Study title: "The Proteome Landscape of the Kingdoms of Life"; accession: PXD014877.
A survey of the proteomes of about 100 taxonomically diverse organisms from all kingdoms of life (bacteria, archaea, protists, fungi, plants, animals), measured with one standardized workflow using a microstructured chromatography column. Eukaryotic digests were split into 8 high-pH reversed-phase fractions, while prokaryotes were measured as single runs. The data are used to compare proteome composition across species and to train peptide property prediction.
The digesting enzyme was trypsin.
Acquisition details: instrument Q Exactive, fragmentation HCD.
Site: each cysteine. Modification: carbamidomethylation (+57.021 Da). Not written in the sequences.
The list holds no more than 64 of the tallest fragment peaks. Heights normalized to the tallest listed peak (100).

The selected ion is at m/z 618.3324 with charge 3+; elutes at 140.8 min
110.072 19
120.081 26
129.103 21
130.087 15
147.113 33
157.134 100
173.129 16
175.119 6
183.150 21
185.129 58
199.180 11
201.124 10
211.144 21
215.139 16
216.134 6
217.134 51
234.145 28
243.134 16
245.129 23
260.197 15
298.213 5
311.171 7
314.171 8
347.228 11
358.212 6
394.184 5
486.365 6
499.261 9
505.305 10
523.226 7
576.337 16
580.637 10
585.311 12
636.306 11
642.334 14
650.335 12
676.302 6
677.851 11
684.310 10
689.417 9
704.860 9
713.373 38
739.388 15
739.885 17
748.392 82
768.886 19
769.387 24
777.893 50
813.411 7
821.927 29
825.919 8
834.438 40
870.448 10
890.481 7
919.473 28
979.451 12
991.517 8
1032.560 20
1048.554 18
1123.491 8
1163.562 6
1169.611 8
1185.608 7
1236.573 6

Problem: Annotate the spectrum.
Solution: 110.072 [Imm-H], 120.081 [Imm-F], 129.103 [y1-H2O], 130.087 [y1-NH3], 147.113 [y1], 183.150 [a2], 211.144 [b2], 260.197 [y2], 311.171 [int. PVN], 358.212 [b3], 486.365 [y4], 499.261 [y14+++], 580.637 [y16+++], 650.335 [y12++], 684.310 [b13++], 739.388 [y14-H2O++], 739.885 [y14-NH3++], 748.392 [y14++], 813.411 [y15-NH3++], 821.927 [y15++], 870.448 [y16++], 890.481 [y8], 1048.554 [y10], 1185.608 [y11]

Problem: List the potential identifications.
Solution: LPFPVNHGTSSDDLLLK 0.99